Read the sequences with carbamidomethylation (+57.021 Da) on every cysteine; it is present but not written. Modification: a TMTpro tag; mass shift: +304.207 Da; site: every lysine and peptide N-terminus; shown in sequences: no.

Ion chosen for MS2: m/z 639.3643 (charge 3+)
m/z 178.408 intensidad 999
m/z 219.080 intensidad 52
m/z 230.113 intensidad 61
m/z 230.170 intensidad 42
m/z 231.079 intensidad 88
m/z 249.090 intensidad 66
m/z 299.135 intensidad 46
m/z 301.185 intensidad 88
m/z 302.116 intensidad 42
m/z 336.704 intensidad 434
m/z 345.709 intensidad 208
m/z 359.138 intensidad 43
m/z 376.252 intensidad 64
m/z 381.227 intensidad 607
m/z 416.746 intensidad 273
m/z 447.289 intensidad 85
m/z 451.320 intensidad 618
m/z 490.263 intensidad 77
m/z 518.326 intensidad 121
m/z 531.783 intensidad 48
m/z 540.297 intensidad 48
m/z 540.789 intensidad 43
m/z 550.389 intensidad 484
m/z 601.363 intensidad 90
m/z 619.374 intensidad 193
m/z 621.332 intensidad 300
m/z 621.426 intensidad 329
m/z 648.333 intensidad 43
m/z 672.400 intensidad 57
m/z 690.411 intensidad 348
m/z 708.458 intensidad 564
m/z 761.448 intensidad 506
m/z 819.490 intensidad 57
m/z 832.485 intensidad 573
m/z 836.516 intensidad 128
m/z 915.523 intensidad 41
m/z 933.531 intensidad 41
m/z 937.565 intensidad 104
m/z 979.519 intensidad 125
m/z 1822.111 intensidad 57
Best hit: AAATAAAM[Oxidation]TQSAVK
Probability: 99%
Molecular formula: C69[13C]14H144N18[15N]4O26S
Share of listed intensity explained: 58%
Bond coverage: 13 of 13
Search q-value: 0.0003
Species: Homo sapiens
Precursor neutral mass: 1915.071 Da
Order taken from the database: none
Explained peaks: internal AM[Oxidation] = 219.080, internal TQ = 230.113, internal M[Oxidation]T-H2O = 231.079, internal M[Oxidation]T = 249.090, b1+ = 376.252, b2+ = 447.289, y1+ = 451.320, b3+ = 518.326, y2+ = 550.389, b4-H2O+ = 601.363, b4+ = 619.374, y3+ = 621.426, b5-H2O+ = 672.400, b5+ = 690.411, y4+ = 708.458, b6+ = 761.448, y5-NH3+ = 819.490, b7+ = 832.485, y5+ = 836.516, b8-CH4SO+ = 915.523, y6+ = 937.565, b8+ = 979.519

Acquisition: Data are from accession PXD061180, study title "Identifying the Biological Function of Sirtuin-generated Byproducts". organism=Homo sapiens. Sample conditions: strain: HCT116; material: cell lysate; extract: soluble fraction after 48-58 °C heat gradient; multiplexed treatments: water control, O-acetyl-ADP-ribose, ADP-ribose, nicotinamide, NAD, AMP (1 mM each). The digest was prepared with trypsin. The peptide ions were fragmented by HCD; the mass spectrometer was Orbitrap Fusion Lumos.